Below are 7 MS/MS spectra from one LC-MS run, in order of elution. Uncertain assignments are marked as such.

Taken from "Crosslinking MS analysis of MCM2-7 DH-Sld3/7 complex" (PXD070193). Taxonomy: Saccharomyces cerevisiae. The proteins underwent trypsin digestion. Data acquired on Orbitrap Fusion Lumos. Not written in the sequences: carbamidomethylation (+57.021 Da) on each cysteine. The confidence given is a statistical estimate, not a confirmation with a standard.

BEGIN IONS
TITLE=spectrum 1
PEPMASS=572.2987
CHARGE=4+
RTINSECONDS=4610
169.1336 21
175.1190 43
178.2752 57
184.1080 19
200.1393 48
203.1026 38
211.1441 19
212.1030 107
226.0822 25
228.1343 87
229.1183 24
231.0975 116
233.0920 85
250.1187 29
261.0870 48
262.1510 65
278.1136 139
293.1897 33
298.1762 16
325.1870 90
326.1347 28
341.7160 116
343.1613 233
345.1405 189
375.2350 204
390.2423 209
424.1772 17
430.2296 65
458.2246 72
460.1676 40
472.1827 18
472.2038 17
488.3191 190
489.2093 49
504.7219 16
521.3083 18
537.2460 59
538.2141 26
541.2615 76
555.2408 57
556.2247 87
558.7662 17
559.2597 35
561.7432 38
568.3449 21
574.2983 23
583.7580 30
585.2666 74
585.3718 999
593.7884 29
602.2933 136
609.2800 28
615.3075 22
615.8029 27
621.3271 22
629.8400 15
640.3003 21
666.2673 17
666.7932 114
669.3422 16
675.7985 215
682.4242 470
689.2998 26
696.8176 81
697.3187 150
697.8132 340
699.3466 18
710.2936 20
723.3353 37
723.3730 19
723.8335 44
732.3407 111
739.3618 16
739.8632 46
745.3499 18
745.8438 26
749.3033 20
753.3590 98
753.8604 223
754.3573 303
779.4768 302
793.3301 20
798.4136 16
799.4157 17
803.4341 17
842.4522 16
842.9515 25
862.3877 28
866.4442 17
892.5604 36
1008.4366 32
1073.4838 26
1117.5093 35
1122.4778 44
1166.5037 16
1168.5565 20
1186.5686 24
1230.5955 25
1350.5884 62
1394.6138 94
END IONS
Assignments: 585.3718 [y_5]; 682.4242 [y_6]; 779.4768 [y_7]; 343.1613 [NID internal]; 390.2423 [y_7++]; 375.2350 [y_3]; 488.3191 [y_4]; 278.1136 [b_2]; 602.2933 [b_5]; 341.7160 [y_6++]; 212.1030 [NP internal]; 1394.6138 [b_12]; 325.1870 [PNL internal]; 228.1343 [NL internal]; 585.2666 [b_5-NH3]; 262.1510 [y_2]; 489.2093 [b_4]; 261.0870 [b_2-NH3]; 200.1393 [NL-CO internal]; 175.1190 [y_1]; 892.5604 [y_8]; 293.1897 [y_5++]; 250.1187 [a_2]; 842.9515 [y_15++]; 229.1183 [ID internal]; 574.2983 [a_5]; 568.3449 [y_5-NH3]; 211.1441 [LP internal]; 184.1080 [NP-CO internal]; 472.1827 [b_4-NH3]; 699.3466 [b_6]; 521.3083 [PNLPV internal]; 798.4136 [b_7]; 298.1762 [PVT internal]; 1166.5037 [b_10]
Putative IDs:
- YNPNLPVTENIDLPPPLLSR + an aluminium ion in place of three protons (+23.958 Da) (site open), probability 0.90

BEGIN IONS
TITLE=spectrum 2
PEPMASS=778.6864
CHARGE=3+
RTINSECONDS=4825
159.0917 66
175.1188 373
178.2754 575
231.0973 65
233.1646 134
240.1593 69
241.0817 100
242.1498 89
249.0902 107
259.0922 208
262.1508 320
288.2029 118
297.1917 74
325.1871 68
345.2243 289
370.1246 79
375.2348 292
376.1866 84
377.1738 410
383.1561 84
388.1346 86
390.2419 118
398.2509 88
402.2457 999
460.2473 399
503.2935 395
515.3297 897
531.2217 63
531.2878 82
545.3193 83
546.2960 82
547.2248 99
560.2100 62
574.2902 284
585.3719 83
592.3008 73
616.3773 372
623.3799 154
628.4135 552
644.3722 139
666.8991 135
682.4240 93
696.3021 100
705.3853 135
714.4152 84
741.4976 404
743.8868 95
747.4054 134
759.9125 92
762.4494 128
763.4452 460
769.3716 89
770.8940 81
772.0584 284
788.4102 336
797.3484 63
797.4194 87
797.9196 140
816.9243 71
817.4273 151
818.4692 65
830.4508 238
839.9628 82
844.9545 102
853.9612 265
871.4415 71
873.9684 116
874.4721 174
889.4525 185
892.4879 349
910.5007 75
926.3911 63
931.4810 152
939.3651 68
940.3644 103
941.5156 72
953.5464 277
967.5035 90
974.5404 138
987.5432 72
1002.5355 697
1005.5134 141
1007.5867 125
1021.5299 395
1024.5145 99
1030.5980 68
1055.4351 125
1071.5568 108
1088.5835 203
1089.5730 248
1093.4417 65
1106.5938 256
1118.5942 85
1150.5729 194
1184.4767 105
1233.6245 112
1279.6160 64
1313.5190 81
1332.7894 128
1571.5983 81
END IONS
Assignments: 763.4452 [y_6]; 503.2935 [y_4]; 1021.5299 [y_8]; 175.1188 [y_1]; 616.3773 [y_5]; 892.4879 [y_7]; 262.1508 [y_2]; 375.2348 [y_3]; 1150.5729 [y_9]; 874.4721 [y_7-H2O]; 1055.4351 [b_9]; 1184.4767 [b_10]; 696.3021 [b_6]; 388.1346 [EEE internal]; 1571.5983 [b_13]; 1313.5190 [b_11]; 370.1246 [EEE-H2O internal]; 1279.6160 [y_10]; 926.3911 [b_8]; 531.2217 [b_5-H2O]; 797.3484 [b_7]
Putative IDs:
- NSVTM(+15.99)FTEEEEEEFLQLSR, probability 0.99
Bonds covered: 13 of 18

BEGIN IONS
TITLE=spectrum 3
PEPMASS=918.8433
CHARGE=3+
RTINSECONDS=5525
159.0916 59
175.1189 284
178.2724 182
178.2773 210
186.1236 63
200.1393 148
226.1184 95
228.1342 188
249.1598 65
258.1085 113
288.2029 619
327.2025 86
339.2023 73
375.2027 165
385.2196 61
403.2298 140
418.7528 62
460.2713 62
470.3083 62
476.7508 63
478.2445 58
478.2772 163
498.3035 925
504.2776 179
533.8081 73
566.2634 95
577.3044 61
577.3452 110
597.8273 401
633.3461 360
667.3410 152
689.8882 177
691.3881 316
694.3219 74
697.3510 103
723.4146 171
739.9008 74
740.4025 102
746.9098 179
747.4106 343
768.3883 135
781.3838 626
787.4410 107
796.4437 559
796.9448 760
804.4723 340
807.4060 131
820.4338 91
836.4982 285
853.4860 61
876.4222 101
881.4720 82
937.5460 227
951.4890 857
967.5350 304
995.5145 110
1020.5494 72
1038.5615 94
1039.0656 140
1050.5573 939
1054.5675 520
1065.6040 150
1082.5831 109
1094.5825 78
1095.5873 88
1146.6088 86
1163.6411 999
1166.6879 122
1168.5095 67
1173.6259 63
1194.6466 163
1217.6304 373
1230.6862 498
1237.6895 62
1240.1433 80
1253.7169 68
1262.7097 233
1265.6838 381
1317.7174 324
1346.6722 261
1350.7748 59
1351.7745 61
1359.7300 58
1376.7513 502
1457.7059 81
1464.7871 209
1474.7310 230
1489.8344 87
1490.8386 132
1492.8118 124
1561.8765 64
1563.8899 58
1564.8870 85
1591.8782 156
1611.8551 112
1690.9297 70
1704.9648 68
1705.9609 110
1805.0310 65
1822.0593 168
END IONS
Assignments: 1163.6411 [y_9]; 1050.5573 [y_8]; 498.3035 [b_4]; 951.4890 [y_7]; 796.9448 [b_14++ iso1]; 781.3838 [y_6]; 288.2029 [y_2]; 796.4437 [b_14++]; 1376.7513 [y_11]; 597.8273 [b_10++]; 1265.6838 [b_11]; 633.3461 [b_11++]; 836.4982 [b_7]; 175.1189 [y_1]; 1262.7097 [y_10]; 937.5460 [b_8]; 228.1342 [IN internal]; 746.9098 [b_13++]; 504.2776 [y_4]; 689.8882 [b_12++]; 723.4146 [b_6]; 1194.6466 [b_10]; 1591.8782 [b_14]; 667.3410 [y_5]; 1065.6040 [b_9]; 200.1393 [IN-CO internal]; 403.2298 [y_3]; 1490.8386 [y_12 iso1]; 1492.8118 [b_13]; 258.1085 [QE internal]; 1705.9609 [b_15 iso1]; 577.3452 [b_5-H2O]; 787.4410 [b_14-H2O++]; 697.3510 [PQLTQE internal]; 226.1184 [PQ internal]; 1489.8344 [y_12]; 327.2025 [INV internal]; 1146.6088 [y_9-NH3]; 1564.8870 [a_14 iso1]; 339.2023 [IPQ internal]; 1704.9648 [b_15]; 470.3083 [a_4]; 460.2713 [b_8-H2O++]; 418.7528 [b_7++]; 1237.6895 [a_11]; 385.2196 [b_3]; 1359.7300 [y_11-NH3]; 1563.8899 [a_14]
Putative IDs:
- ERVIPQLTQEAINVIVK(+42.01)NYTDLR, probability 0.90
Bonds covered: 19 of 22

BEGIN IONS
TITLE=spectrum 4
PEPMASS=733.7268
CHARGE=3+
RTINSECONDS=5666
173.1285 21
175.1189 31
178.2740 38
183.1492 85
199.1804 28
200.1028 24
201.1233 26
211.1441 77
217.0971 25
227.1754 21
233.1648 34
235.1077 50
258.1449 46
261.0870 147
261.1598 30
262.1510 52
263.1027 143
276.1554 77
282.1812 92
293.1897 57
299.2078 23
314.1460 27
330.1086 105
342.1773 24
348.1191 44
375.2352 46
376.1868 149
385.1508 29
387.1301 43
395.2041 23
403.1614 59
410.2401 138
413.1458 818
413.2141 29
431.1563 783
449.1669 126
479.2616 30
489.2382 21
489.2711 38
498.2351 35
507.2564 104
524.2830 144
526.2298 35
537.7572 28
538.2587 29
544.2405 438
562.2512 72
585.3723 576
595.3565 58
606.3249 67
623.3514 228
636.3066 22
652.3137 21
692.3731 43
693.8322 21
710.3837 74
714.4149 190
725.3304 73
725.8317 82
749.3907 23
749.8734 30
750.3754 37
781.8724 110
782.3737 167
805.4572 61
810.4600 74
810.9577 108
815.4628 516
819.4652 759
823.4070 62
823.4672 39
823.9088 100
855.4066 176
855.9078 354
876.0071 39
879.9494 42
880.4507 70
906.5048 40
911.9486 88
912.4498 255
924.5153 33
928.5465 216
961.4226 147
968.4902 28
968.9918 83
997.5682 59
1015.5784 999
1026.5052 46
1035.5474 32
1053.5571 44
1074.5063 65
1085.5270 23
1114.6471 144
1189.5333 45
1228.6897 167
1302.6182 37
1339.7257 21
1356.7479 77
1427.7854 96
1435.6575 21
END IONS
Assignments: 1015.5784 [y_9]; 431.1563 [b_4-H2O]; 819.4652 [y_15++]; 585.3723 [y_5]; 815.4628 [y_7]; 544.2405 [b_5-H2O]; 623.3514 [PLAQNV internal]; 928.5465 [y_8]; 714.4149 [y_6]; 1228.6897 [y_11]; 261.0870 [b_2]; 524.2830 [PLAQN internal]; 1114.6471 [y_10]; 410.2401 [PLAQ internal]; 449.1669 [b_4]; 810.9577 [y_15-NH3++]; 330.1086 [b_3-H2O]; 1427.7854 [y_13]; 282.1812 [PLA internal]; 183.1492 [LP-CO internal]; 1356.7479 [y_12]; 211.1441 [LP internal]; 810.4600 [y_15-H2O++]; 562.2512 [b_5]; 997.5682 [y_9-H2O]; 293.1897 [y_5++]; 262.1510 [y_2]; 375.2352 [y_3]; 348.1191 [b_3]; 876.0071 [y_16++]; 175.1189 [y_1]; 413.2141 [AQNV internal]; 199.1804 [IL-CO internal]; 314.1460 [AQN internal]; 201.1233 [SL internal]; 200.1028 [AQ internal]; 342.1773 [QNV internal]; 1085.5270 [b_10]; 173.1285 [SL-CO internal]; 1339.7257 [y_12-NH3]; 227.1754 [IL internal]
Putative IDs:
- YN(-17.03)STLPLAQNVSLTEPILSR, probability 0.70

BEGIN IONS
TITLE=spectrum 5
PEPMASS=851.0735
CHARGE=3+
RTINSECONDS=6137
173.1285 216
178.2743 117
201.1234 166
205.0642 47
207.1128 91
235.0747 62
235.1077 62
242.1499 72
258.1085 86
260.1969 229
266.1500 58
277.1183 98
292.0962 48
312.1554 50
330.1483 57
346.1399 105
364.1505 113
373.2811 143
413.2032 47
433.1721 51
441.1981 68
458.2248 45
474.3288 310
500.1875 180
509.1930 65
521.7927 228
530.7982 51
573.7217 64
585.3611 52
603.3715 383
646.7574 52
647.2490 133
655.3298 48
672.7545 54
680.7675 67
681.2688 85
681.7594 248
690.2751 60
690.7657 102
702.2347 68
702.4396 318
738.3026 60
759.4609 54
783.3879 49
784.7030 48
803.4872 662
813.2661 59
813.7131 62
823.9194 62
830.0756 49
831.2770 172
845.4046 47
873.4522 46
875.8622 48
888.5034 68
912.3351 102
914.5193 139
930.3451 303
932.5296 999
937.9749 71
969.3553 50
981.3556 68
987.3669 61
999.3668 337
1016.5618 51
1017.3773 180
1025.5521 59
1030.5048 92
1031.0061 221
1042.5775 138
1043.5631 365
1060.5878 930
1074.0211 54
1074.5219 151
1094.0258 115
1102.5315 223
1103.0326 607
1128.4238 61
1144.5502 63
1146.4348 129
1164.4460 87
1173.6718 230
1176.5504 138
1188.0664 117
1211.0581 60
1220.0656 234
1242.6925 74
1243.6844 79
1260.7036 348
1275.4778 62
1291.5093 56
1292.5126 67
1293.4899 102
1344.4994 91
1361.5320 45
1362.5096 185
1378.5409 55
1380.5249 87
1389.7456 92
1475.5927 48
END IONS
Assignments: 932.5296 [y_8]; 1060.5878 [y_9]; 803.4872 [y_7]; 603.3715 [y_5]; 1043.5631 [y_9-NH3]; 1260.7036 [y_11]; 702.4396 [y_6]; 474.3288 [y_4]; 1173.6718 [y_10]; 260.1969 [y_2]; 521.7927 [y_9-H2O++]; 1102.5315 [y_20++]; 1031.0061 [y_18++ iso1]; 173.1285 [a_2]; 201.1234 [b_2]; 373.2811 [y_3]; 914.5193 [y_8-H2O]; 1042.5775 [y_9-H2O]; 1094.0258 [y_20-NH3++]; 364.1505 [SFE internal]; 346.1399 [SFE-H2O internal]; 277.1183 [FE internal]; 1030.5048 [y_18++]; 1389.7456 [y_12]; 207.1128 [SF-CO internal]; 258.1085 [QE internal]; 1243.6844 [y_11-NH3]; 1242.6925 [y_11-H2O]; 242.1499 [LQ internal]; 1292.5126 [b_12 iso1]; 235.1077 [SF internal]; 235.0747 [SM(+15.99) internal]; 1211.0581 [y_22-NH3++]; 330.1483 [b_3-H2O]; 1291.5093 [b_12]; 1378.5409 [b_13]; 1074.0211 [y_19++]; 585.3611 [y_5-H2O]; 530.7982 [y_9++]; 292.0962 [SM(+15.99)G internal]; 845.4046 [precursor-NH3+++]; 205.0642 [M(+15.99)G internal]; 458.2248 [ESLQ internal]
Putative IDs:
- ISM(+15.99)GSGEEVSFESLQETVETLLK, carrying a sodium ion in place of a proton (+21.982 Da) at an undetermined site, probability 0.90

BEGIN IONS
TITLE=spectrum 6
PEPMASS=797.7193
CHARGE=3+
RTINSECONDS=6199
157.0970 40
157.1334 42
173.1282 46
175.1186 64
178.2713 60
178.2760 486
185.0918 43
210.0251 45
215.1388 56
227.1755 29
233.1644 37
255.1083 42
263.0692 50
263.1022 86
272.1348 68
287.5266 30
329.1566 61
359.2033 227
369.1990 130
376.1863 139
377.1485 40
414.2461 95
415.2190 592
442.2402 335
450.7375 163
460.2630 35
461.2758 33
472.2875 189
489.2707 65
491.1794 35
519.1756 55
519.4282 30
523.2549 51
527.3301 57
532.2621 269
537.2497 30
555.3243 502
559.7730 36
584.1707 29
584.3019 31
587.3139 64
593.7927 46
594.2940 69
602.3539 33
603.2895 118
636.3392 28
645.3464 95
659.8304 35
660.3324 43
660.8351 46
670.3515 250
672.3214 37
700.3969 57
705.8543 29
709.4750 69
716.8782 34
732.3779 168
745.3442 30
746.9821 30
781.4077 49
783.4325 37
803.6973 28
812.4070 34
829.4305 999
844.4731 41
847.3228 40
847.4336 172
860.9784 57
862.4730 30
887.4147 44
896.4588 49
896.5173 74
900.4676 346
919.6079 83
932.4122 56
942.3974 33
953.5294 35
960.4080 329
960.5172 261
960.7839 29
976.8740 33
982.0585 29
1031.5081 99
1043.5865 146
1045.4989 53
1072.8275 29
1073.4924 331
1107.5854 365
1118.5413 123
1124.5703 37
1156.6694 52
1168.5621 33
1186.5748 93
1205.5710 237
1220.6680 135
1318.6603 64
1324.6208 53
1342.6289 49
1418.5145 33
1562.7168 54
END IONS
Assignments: 829.4305 [y_7]; 415.2190 [y_7++]; 555.3243 [b_5]; 900.4676 [y_8]; 442.2402 [b_4]; 532.2621 [y_4]; 670.3515 [b_6]; 732.3779 [y_6]; 450.7375 [y_8++]; 369.1990 [y_3]; 1031.5081 [y_9]; 645.3464 [y_5]; 414.2461 [a_4]; 272.1348 [b_2]; 175.1186 [y_1]; 329.1566 [b_3]; 527.3301 [a_5]; 185.0918 [PS internal]; 255.1083 [b_2-NH3]; 157.0970 [PS-CO internal]; 812.4070 [y_7-NH3]; 227.1755 [II internal]
Putative IDs:
- DRGIIDKIIS(+79.97)S(+79.97)MAPSIYGHR selected as M+2, probability 0.90
Bonds covered: 13 of 19

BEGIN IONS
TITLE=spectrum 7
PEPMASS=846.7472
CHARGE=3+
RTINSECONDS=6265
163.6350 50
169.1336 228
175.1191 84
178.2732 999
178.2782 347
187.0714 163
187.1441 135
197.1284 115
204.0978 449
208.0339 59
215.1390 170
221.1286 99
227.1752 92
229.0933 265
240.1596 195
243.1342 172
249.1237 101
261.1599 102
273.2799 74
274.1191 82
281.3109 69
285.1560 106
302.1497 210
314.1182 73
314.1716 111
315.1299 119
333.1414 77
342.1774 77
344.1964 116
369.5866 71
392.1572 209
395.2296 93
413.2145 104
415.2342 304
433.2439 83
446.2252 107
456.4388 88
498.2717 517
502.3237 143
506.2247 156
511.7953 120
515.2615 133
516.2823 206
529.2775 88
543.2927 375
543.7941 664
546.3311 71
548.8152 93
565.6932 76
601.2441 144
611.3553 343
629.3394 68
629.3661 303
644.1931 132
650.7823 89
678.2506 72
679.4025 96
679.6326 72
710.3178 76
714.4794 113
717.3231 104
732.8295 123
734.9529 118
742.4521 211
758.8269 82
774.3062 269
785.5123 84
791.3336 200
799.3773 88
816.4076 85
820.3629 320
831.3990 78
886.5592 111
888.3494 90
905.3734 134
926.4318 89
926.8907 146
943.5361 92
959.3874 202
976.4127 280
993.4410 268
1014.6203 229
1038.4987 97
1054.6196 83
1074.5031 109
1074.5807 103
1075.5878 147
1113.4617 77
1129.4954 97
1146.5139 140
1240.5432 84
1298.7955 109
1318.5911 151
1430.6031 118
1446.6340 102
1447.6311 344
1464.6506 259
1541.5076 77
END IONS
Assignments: 204.0978 [y_2]; 1447.6311 [b_13-NH3]; 415.2342 [PVFA internal]; 629.3661 [PVFATI internal]; 976.4127 [b_9]; 774.3062 [b_7-NH3]; 229.0933 [b_2]; 1464.6506 [b_13]; 302.1497 [GFP internal]; 392.1572 [b_3]; 516.2823 [PVFAT internal]; 959.3874 [b_9-NH3]; 791.3336 [b_7]; 187.0714 [y_2-NH3]; 1146.5139 [b_10]; 905.3734 [b_8]; 732.8295 [b_13++]; 315.1299 [y_3-H2O]; 344.1964 [FPV internal]; 314.1716 [IEA internal]; 446.2252 [y_4]; 285.1560 [GNL internal]; 413.2145 [NLNA internal]; 1074.5807 [y_10]; 1446.6340 [b_13-H2O]; 1038.4987 [b_19-NH3++]; 1129.4954 [b_10-NH3]; 888.3494 [b_8-NH3]; 650.7823 [b_12-NH3++]; 433.2439 [FATI internal]; 342.1774 [NLN internal]; 333.1414 [y_3]; 678.2506 [b_6]
Putative IDs:
- NNYDGNLNAK(+42.01)NGFPVFATIIEAN, probability 0.99
Bonds covered: 11 of 22